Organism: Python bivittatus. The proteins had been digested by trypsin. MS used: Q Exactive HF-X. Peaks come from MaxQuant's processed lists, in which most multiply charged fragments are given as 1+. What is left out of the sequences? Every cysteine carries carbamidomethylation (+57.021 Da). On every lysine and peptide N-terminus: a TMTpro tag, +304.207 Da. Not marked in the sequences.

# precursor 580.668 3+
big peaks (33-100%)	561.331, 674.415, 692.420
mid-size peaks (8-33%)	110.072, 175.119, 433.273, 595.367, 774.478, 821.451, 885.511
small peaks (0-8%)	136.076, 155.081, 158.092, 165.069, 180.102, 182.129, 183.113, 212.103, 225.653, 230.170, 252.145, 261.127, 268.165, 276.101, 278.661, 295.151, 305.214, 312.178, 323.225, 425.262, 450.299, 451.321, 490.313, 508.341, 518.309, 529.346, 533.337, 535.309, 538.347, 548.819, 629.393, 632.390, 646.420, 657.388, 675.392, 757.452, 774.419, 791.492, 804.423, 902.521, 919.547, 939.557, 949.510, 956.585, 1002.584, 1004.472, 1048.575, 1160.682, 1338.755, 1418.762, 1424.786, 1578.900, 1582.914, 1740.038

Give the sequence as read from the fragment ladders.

The precursor ion (m/z 580.668, charge 3+) has a neutral mass of 1738.982 Da.

y ions read from the C-terminal end; the starting point is water plus a proton (19.018):
y1 175.119: +156.101 = R
y2 312.178: +137.059 = H
y3 425.262: +113.084 = L/I
y4 538.347: +113.085 = L/I
y5 595.367: +57.020 = G
y6 692.420: +97.053 = P
y7 791.492: +99.072 = V
y8 919.547: +128.055 = Q
Subtract the last y ion from the whole peptide (MH+): 820.44 = a gap, left open

From a start of one proton (1.007), the b ions read from the N-terminal end:
b1 433.273: +432.266 = Q with the terminal +304.21
b2 561.331: +128.058 = Q
b3 674.415: +113.084 = L/I
b4 821.451: +147.036 = M(+15.99)
b5 949.510: +128.059 = Q
b6 1048.575: +99.065 = V

The matched sequence, QQLM[Oxidation]QVPGLLHR, has a theoretical mass of 1738.984 Da. The ladders do not distinguish L from I.

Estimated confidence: 99%
Fragment assignments: 110.072 [Imm-H] | 155.081 [internal-PG] | 158.092 [y1-NH3] | 175.119 [y1] | 261.127 [internal-LM[Oxidation]] | 268.165 [internal-PGL] | 276.101 [internal-M[Oxidation]Q] | 295.151 [y2-NH3] | 305.214 [cleaved tag] | 312.178 [y2] | 425.262 [y3] | 433.273 [b1] | 518.309 [internal-PGLLH] | 533.337 [a2] | 538.347 [y4] | 561.331 [b2] | 595.367 [y5] | 646.420 [a3] | 657.388 [b3-NH3] | 674.415 [b3] | 675.392 [y6-NH3] | 692.420 [y6] | 757.452 [b4-CH4SO] | 791.492 [y7] | 804.423 [b4-NH3] | 821.451 [b4] | 885.511 [b5-CH4SO] | 902.521 [y8-NH3] | 919.547 [y8] | 949.510 [b5] | 1002.584 [y9-CH4SO] | 1048.575 [b6]